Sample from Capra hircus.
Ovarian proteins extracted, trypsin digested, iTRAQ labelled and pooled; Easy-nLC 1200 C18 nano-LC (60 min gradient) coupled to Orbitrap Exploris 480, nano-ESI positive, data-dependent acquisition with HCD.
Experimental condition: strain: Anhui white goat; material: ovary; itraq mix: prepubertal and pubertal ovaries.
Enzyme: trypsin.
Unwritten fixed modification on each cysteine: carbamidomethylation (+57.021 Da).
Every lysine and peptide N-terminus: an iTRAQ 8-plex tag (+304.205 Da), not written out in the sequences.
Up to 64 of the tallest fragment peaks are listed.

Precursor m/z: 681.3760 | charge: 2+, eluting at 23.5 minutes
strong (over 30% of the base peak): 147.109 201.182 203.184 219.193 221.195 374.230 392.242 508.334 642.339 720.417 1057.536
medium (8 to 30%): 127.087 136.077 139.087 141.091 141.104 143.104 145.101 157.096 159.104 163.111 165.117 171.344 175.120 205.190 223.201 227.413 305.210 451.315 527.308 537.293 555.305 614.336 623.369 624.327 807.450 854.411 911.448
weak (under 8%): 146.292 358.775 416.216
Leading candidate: SYSPDGK (prob. 99%)
Theoretical neutral mass: 1360.7448 Da
Bonds covered: 6 of 6
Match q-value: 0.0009
From protein: Matrin-3 (MATR3, A0A8C2PFC6)
Taxon: Capra hircus
Order taken from the database: none
Fragment annotation: Y immonium (136.08), intact tag (305.21), b1+ (392.24), y1+ (451.32), y2+ (508.33), a2+ (527.31), b2-H2O+ (537.29), b2+ (555.31), a3+ (614.34), y3+ (623.37), b3-H2O+ (624.33), b3+ (642.34), y4+ (720.42), y5+ (807.45), b5+ (854.41), b6+ (911.45)